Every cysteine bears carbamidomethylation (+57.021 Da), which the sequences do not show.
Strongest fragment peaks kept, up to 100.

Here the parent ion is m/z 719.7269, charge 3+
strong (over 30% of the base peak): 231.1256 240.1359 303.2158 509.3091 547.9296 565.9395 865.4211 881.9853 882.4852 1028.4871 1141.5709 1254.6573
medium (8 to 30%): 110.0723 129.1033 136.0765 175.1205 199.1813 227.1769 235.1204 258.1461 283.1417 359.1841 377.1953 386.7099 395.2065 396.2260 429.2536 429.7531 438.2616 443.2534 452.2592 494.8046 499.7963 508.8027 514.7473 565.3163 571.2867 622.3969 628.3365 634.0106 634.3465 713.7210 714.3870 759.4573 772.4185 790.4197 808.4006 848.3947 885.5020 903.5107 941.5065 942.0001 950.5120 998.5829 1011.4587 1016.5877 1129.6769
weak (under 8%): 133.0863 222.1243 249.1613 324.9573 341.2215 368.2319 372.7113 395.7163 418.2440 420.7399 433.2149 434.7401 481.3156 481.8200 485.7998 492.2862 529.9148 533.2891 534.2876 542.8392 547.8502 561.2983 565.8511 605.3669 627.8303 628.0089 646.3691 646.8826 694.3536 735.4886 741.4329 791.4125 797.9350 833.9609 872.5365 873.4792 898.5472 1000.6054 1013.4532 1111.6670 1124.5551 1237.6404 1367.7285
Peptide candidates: {"EKHPANLILIYGNEFDKR": "very high"}
Mods: none | Molecular formula: C98H153N27O28 | Calculated mass: 2156.1378 Da | Precursor mass error: +9.7 ppm | Protein's organism: Homo sapiens | Neutral mass: 2156.159 Da | Order not shown by the fragments: E1-K2, P4-A5, N6-L7
Peak identities: 110.0723 = H immonium; 136.0765 = Y immonium; 175.1205 = y1; 199.1813 = int. LI-CO; 227.1769 = int. LI; 235.1204 = int. HP; 240.1359 = b2-H2O; 258.1461 = b2; 283.1417 = int. PAN; 303.2158 = y2; 341.2215 = int. NLI; 377.1953 = b3-H2O; 386.7099 = b7-H2O++; 395.2065 = b3; 395.7163 = b7++; 396.2260 = int. PANL; 418.2440 = y3; 433.2149 = y7++; 443.2534 = b8-H2O++; 452.2592 = b8++; 499.7963 = b9-H2O++; 508.8027 = b9++; 509.3091 = int. PANLI; 514.7473 = y8++; 565.3163 = y4; 571.2867 = y9++; 622.3969 = int. PANLIL; 627.8303 = y10++; 634.0106 = y16+++; 634.3465 = y16+++ 13C; 646.8826 = b11++; 694.3536 = y5; 713.7210 = parent-H2O+++; 772.4185 = b7-H2O; 790.4197 = b7; 797.9350 = y13++; 808.4006 = y6; 848.3947 = y7-NH3; 865.4211 = y7; 873.4792 = y15-NH3++; 881.9853 = y15++; 882.4852 = y15++ 13C; 885.5020 = b8-H2O; 903.5107 = b8; 941.5065 = y16-H2O++; 942.0001 = y16-NH3++; 950.5120 = y16++; 998.5829 = b9-H2O; 1011.4587 = y8-NH3; 1016.5877 = b9; 1028.4871 = y8; 1111.6670 = b10-H2O; 1124.5551 = y9-NH3; 1129.6769 = b10; 1141.5709 = y9; 1237.6404 = y10-NH3; 1254.6573 = y10; 1367.7285 = y11

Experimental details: Organism of origin: Homo sapiens. The digest was prepared with trypsin. Fragmented by HCD.